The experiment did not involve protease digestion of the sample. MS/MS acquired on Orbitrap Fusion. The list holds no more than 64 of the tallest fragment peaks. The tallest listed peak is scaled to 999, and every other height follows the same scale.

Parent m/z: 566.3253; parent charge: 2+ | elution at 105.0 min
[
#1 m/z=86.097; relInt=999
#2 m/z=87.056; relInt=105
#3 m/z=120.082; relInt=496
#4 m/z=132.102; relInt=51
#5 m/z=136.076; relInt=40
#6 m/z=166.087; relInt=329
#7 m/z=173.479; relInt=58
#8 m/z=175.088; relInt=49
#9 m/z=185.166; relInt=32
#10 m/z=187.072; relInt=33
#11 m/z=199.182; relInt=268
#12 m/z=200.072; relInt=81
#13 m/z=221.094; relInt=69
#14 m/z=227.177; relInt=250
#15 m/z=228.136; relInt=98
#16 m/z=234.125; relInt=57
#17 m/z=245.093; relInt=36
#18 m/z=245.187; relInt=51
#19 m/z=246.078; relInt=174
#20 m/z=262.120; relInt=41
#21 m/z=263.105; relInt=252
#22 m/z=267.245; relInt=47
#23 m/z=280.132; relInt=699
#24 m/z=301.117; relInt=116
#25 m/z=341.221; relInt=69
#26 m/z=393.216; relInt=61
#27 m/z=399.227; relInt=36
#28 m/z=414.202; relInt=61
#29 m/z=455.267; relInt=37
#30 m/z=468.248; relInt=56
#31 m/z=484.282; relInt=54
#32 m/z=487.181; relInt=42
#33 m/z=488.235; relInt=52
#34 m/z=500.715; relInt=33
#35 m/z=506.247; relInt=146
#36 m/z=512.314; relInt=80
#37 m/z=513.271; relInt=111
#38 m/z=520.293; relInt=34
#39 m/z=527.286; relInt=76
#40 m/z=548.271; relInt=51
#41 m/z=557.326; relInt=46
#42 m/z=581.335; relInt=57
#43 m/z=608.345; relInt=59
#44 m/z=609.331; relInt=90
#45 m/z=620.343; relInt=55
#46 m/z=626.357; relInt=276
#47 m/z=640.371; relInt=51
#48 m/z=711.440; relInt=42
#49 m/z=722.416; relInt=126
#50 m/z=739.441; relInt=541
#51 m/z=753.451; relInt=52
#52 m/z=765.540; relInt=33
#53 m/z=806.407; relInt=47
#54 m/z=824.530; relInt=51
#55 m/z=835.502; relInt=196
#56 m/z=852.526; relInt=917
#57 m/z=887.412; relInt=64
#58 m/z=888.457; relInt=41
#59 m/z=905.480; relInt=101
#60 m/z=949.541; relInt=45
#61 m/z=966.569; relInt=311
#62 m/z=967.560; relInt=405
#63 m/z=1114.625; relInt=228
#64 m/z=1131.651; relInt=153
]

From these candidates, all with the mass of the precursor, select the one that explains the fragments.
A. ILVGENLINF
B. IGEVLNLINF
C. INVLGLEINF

ILVGENLINF (A).

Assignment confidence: 99%
Peak assignments: 86.10: Imm-L/I | 852.53: b8 | 280.13: y2 | 739.44: b7 | 120.08: Imm-F | 166.09: y1 | 966.57: b9 | 626.36: b6 | 199.18: a2 | 263.11: y2-NH3 | 227.18: b2 | 835.50: b8-NH3 | 1131.65: precursor | 722.42: b7-NH3 | 301.12: GEN internal | 87.06: Imm-N | 905.48: y8 | 228.14: NL internal | 609.33: b6-NH3 | 512.31: b5 | 341.22: NLI internal | 393.22: y3 | 414.20: GENL internal | 608.35: b6-H2O | 620.34: y5 | 824.53: a8 | 806.41: y7 | 557.33: precursor-H2O²⁺ | 949.54: b9-NH3 | 888.46: y8-NH3 | 262.12: y2-H2O | 455.27: NLIN internal | 399.23: LVGE internal | 187.07: GE internal